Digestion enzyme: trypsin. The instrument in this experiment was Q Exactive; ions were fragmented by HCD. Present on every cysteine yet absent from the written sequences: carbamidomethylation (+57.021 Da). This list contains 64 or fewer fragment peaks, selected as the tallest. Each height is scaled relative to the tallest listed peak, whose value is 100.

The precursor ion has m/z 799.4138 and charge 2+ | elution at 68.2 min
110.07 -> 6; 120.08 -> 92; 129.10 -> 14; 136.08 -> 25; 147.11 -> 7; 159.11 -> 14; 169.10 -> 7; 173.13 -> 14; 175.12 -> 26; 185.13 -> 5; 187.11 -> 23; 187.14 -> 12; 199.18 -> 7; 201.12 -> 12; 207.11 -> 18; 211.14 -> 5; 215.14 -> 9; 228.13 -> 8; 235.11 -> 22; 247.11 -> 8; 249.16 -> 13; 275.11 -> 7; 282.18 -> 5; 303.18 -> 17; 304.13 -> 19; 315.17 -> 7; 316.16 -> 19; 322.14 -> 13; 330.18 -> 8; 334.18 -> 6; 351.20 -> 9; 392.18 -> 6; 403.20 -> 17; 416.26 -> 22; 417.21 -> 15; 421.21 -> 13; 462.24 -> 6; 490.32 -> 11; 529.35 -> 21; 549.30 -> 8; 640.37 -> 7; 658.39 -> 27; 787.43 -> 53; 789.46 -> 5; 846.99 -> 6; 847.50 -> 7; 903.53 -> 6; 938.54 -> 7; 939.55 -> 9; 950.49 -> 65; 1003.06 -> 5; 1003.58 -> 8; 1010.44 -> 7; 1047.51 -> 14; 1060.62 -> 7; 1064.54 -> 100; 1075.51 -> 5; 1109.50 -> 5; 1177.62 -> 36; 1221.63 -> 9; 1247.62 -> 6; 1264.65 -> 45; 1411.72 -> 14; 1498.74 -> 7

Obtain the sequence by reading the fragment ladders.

The neutral mass calculated from the precursor m/z 799.4138 and charge 2+ is 1596.813 Da.

We read the y series from the C-terminus, starting from water plus a proton (19.018):
y1 175.12: +156.10 = R
y2 303.18: +128.06 = Q
y3 416.26: +113.08 = L/I
y4 529.35: +113.09 = L/I
y5 658.39: +129.04 = E
y6 787.43: +129.04 = E
y7 950.49: +163.06 = Y
y8 1064.54: +114.05 = N
y9 1177.62: +113.08 = L/I
y10 1264.65: +87.03 = S
y11 1411.72: +147.07 = F
How far from the last y ion to MH+? 186.10 = a gap that could be S + V

b ladder as read from the N-terminus, with a proton (1.007) as the base:
b2 187.11: +186.10 = a gap that could be S + V
b3 334.18: +147.07 = F
b4 421.21: +87.03 = S

The steps fix <186.10>FSLNYEELLQR, where a mass stands for residues that they leave open. Each L may be isoleucine.

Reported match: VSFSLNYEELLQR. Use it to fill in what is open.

186.10 Da is VS, whose residues add up to 186.100.
The peptide's calculated mass is 1596.815 Da.

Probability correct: 0.99
Assigned peaks: 120.08: imm F, 136.08: imm Y, 159.11: a2, 169.10: b2-H2O, 173.13: internal SL-CO, 175.12: y1, 187.11: b2, 201.12: internal SL, 207.11: internal SF-CO, 228.13: internal LN, 235.11: internal SF, 303.18: y2, 304.13: internal SFS-H2O, 315.17: internal SLN, 316.16: b3-H2O, 322.14: internal SFS, 334.18: b3, 403.20: b4-H2O, 416.26: y3, 421.21: b4, 462.24: internal FSLN, 529.35: y4, 658.39: y5, 787.43: y6, 950.49: y7, 1047.51: y8-NH3, 1064.54: y8, 1177.62: y9, 1247.62: y10-NH3, 1264.65: y10, 1411.72: y11